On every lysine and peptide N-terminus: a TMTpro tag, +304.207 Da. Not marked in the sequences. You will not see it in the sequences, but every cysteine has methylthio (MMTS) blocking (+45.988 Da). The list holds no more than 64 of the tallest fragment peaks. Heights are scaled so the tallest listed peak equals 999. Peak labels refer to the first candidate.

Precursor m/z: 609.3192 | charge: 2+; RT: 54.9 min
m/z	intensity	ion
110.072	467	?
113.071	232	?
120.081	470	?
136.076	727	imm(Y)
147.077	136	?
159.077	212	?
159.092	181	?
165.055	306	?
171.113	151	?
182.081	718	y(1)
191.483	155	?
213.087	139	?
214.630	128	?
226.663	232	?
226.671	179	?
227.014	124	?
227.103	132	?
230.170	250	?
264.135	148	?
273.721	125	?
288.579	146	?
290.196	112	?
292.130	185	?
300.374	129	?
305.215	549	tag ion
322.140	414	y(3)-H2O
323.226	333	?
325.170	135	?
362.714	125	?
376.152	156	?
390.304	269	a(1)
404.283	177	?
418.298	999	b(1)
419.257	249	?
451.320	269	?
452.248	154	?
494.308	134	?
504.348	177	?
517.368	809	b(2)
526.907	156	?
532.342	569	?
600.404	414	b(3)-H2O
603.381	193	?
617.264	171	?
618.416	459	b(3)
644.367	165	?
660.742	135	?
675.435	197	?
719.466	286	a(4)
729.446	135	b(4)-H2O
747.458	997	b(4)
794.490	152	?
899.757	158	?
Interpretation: LVTEMGTY [98%]
Modifications: only the fixed ones
Molecular formula: C48[13C]7H89N9[15N]2O17S
Precursor mass error: -7.9 ppm
Explained intensity: 45%
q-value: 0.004
From protein: Coatomer subunit beta (COPB1, P53618)
Protein's organism: Homo sapiens
Cleavage: one end was not made by the enzyme

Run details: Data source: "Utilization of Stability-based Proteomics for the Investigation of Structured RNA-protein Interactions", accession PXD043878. The specimen is from Homo sapiens. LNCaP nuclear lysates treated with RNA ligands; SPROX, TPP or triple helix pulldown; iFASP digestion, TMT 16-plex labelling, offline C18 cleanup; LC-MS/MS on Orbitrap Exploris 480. The sample: strain: LNCaP; material: nuclear lysate. The peptides result from digestion with trypsin. The measurements used Orbitrap Exploris 480 as the mass spectrometer and HCD for fragmentation.